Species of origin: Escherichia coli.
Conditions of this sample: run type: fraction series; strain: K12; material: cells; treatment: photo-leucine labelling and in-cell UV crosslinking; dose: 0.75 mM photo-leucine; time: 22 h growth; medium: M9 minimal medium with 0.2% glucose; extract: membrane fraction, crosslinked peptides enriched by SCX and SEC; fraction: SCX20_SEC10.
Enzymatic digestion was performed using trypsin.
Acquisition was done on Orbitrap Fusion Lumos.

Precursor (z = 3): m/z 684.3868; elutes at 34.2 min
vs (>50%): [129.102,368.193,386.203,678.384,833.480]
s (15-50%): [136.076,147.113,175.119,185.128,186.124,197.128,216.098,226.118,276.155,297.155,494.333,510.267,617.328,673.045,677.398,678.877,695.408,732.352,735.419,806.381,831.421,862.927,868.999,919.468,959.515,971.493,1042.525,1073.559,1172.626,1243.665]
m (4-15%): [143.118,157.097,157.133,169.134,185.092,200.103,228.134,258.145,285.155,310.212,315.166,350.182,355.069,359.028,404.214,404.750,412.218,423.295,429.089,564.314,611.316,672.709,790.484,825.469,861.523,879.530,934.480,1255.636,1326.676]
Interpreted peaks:
m/z 147.113: y1 +K
m/z 276.155: y2 +E
m/z 404.214: y3 +Q
m/z 617.328: y5 +NV
m/z 732.352: y6 +D
m/z 831.421: y7 +V
m/z 959.515: y8 +K
m/z 1073.559: y9 +N
m/z 1172.626: y10 +V
m/z 1243.665: y11 +A
m/z 678.877: y12 2+ +L
m/z 735.419: y13 2+ +I
m/z 833.480: y15 2+ +PV
m/z 868.999: y16 2+ +A
m/z 315.166: b3 +EGK
m/z 386.203: b4 +A
m/z 695.408: b7 +PVI
m/z 404.750: b8 2+ +L
m/z 879.530: b9 +A
m/z 129.102: y1-H2O
m/z 258.145: y2-H2O
m/z 297.155: b3-H2O
m/z 368.193: b4-H2O
m/z 185.092: b4-NH3 2+
m/z 564.314: b6-H2O
m/z 677.398: b7-H2O
m/z 790.484: b8-H2O
m/z 861.523: b9-H2O
m/z 678.384: prec-H2O 3+
m/z 157.133: internal LA-CO
m/z 169.134: internal PV-CO
m/z 185.128: internal LA
m/z 186.124: internal GK
m/z 197.128: internal PV
m/z 228.134: internal VQ
m/z 285.155: internal AVN
m/z 310.212: internal PVI
m/z 423.295: internal PVIL
m/z 494.333: internal PVILA
Possible sequences:
1) EGKAPVILAVNKVDNVQEK [confident, 99%]
Mods: none
Precursor error: -1.8 ppm
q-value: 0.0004
Neutral mass: 2050.139 Da
Order taken from the database: E1-K3, P5-V6, N15-V16